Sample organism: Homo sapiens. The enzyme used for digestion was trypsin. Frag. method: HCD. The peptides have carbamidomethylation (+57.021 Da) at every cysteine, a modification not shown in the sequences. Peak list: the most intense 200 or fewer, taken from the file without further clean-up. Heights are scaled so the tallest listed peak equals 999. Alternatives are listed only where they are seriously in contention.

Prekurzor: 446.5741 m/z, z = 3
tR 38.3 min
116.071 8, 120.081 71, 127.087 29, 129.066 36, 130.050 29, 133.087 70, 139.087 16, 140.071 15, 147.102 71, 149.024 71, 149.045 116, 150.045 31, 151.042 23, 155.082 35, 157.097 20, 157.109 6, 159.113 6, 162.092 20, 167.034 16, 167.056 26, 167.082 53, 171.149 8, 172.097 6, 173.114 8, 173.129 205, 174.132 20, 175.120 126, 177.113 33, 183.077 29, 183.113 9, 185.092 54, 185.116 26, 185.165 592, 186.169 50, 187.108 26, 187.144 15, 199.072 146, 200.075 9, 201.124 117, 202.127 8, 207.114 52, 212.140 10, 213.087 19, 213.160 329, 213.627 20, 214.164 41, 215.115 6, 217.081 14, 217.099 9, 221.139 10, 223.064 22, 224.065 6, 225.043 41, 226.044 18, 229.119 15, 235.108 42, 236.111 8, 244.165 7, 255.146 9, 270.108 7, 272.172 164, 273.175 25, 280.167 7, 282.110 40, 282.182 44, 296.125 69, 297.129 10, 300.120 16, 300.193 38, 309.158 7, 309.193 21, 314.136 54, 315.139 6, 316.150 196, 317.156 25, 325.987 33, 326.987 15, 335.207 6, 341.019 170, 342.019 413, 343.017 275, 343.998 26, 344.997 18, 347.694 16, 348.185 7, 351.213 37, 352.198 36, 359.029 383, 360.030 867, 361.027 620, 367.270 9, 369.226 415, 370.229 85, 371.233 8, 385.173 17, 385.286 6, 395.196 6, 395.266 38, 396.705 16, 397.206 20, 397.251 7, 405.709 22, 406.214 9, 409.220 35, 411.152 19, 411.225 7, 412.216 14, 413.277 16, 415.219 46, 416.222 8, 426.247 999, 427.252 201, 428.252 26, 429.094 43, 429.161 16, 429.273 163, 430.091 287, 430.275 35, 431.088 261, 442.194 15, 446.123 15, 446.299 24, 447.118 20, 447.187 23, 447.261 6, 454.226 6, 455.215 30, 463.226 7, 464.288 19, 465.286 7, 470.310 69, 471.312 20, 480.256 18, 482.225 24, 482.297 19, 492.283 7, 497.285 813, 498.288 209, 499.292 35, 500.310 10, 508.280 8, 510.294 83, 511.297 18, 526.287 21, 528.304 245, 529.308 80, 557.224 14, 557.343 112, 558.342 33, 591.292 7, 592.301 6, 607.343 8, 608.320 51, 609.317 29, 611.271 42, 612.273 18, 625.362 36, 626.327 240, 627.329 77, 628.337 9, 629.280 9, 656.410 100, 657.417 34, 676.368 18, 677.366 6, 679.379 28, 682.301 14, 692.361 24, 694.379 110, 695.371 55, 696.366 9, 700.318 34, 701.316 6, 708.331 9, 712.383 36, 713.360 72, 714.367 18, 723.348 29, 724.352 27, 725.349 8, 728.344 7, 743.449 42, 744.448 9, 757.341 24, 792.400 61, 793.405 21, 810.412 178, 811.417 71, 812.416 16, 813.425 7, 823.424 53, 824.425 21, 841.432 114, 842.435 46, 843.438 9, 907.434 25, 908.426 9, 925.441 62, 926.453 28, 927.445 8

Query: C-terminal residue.
Arginine [R].

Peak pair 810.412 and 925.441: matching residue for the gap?
Peak-to-peak difference 115.029; matches aspartate (D), residue mass 115.027.

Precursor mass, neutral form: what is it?
It is 1336.700 Da, since (m/z − 1.00728) × 3 gives that value.

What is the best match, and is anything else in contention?
IVSLDPSEAGPPR
Match confidence: very strong

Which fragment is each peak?
175.12: y1
272.17: y2
369.23: y3
185.12: y3++
426.25: y4
213.63: y4++
497.29: y5
626.33: y6
713.36: y7
810.41: y8
405.71: y8++
925.44: y9
463.23: y9++
213.16: b2
300.19: b3
413.28: b4
528.30: b5
625.36: b6
712.38: b7
841.43: b8
157.11: y1-H2O
255.15: y2-NH3
351.21: y3-H2O
352.20: y3-NH3
409.22: y4-NH3
480.26: y5-NH3
608.32: y6-H2O
792.40: y8-H2O
396.71: y8-H2O++
907.43: y9-H2O
282.18: b3-H2O
395.27: b4-H2O
510.29: b5-H2O
607.34: b6-H2O
694.38: b7-H2O
823.42: b8-H2O
185.17: a2
500.31: a5
127.09: GP-CO internal
129.07: AG internal
155.08: GP internal
157.10: PS-CO internal
159.11: VS-CO internal
167.08: PS-H2O internal
173.13: SL-CO internal
183.11: SL-H2O internal
185.09: PS internal
187.11: VS internal
199.07: SE-H2O internal
201.12: SL internal
213.09: DP internal
217.08: SE internal
229.12: LD internal
282.11: DPS-H2O internal
296.13: PSE-H2O internal
300.12: DPS internal
314.14: PSE internal
316.15: SLD internal
385.17: PSEA internal
415.22: VSLD internal
429.16: DPSE internal
442.19: PSEAG internal
174.13: SL-CO internal isotope
186.17: a2 isotope
200.08: SE-H2O internal isotope
202.13: SL internal isotope
214.16: b2 isotope
273.18: y2 isotope
297.13: PSE-H2O internal isotope
315.14: PSE internal isotope
317.16: SLD internal isotope
370.23: y3 isotope
371.23: y3 2nd isotope
406.21: y8++ isotope
416.22: VSLD internal isotope
427.25: y4 isotope
428.25: y4 2nd isotope
498.29: y5 isotope
499.29: y5 2nd isotope
511.30: b5-H2O isotope
529.31: b5 isotope
609.32: y6-H2O isotope
627.33: y6 isotope
628.34: y6 2nd isotope
714.37: y7 isotope
793.41: y8-H2O isotope
811.42: y8 isotope
812.42: y8 2nd isotope
813.43: y8 3rd isotope
824.43: b8-H2O isotope
842.44: b8 isotope
843.44: b8 2nd isotope
926.45: y9 isotope

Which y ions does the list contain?
y1, y2, y3, y4, y5, y6, y7, y8 and y9.